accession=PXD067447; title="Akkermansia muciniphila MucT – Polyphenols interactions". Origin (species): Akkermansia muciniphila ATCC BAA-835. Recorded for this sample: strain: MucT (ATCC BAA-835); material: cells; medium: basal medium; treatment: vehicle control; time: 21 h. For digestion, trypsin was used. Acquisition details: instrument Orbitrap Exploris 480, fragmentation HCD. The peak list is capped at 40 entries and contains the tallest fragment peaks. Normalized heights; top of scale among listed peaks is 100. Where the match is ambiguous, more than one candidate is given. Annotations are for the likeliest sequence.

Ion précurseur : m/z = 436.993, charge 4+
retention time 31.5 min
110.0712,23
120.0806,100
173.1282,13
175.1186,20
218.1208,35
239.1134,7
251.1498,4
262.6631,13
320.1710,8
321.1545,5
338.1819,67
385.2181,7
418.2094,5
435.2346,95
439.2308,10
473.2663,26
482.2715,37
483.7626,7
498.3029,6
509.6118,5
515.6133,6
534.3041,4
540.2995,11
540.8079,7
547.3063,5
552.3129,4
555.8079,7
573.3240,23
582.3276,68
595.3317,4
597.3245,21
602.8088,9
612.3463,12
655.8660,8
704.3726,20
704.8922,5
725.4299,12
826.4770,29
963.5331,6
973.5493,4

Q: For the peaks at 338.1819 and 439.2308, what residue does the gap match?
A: A gap of 101.0489 fits threonine (T), residue mass 101.0477.

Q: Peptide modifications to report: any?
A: No, none.

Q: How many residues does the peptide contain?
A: Residue count: 14.

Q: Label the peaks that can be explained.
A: [(175.1186, "y1"), (435.2346, "y3"), (218.1208, "y3^2+"), (483.7626, "y7^2+"), (540.2995, "y8^2+"), (597.3245, "y9^2+"), (515.6133, "y12^3+"), (338.1819, "b3"), (439.2308, "b4"), (552.3129, "b5"), (582.3276, "b10^2+"), (655.8660, "b11^2+"), (321.1545, "y2-NH3"), (418.2094, "y3-NH3"), (320.1710, "b3-H2O"), (534.3041, "b5-H2O"), (573.3240, "b10-H2O^2+"), (173.1282, "a2"), (239.1134, "internal-HT"), (251.1498, "internal-LH"), (385.2181, "internal-RLD"), (498.3029, "internal-IRLD"), (110.0712, "imm H"), (120.0806, "imm F")]

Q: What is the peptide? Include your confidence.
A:
* SLHTLNIRLDFPYR, probability 99%

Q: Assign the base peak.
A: What appears at m/z 120.0806 is imm F, namely the immonium ion of phenylalanine.

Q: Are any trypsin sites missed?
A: 1 left uncut: after R8.